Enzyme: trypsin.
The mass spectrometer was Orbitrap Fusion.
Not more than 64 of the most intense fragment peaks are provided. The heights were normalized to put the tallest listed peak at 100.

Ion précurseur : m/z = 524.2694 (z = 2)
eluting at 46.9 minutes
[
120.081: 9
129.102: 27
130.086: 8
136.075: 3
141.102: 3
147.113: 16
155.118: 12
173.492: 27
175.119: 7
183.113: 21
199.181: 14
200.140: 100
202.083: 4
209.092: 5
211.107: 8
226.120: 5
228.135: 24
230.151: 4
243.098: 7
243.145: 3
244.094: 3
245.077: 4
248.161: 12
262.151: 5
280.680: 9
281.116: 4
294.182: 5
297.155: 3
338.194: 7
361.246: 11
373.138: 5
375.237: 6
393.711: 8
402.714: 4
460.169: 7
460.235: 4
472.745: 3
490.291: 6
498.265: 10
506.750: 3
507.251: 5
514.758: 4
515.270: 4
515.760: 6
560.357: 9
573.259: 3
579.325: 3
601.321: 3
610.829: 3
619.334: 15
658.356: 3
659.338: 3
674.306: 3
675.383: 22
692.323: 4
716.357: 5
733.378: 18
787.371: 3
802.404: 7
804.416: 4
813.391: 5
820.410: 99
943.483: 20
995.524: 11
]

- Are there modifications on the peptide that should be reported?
  No, none.

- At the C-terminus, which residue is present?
  Lysine [K].

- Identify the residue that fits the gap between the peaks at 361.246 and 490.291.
  The two peaks differ by 129.045; this matches glutamate (E), residue mass 129.043.

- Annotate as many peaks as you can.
  * 129.10 = y1-H2O
* 130.09 = y1-NH3
* 147.11 = y1
* 200.14 = a2
* 202.08 = SN internal
* 211.11 = b2-NH3
* 228.14 = b2
* 230.15 = y2-H2O
* 244.09 = NE internal
* 248.16 = y2
* 297.16 = b3-H2O
* 361.25 = y3
* 373.14 = NEE internal
* 460.17 = SNEE internal
* 490.29 = y4
* 515.27 = p-H2O++
* 515.76 = p-NH3++
* 601.32 = y5-H2O
* 619.33 = y5
* 716.36 = y6-NH3
* 733.38 = y6
* 802.40 = y7-H2O
* 820.41 = y7

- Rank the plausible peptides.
  NLSNEELTK
Confidence: 0.99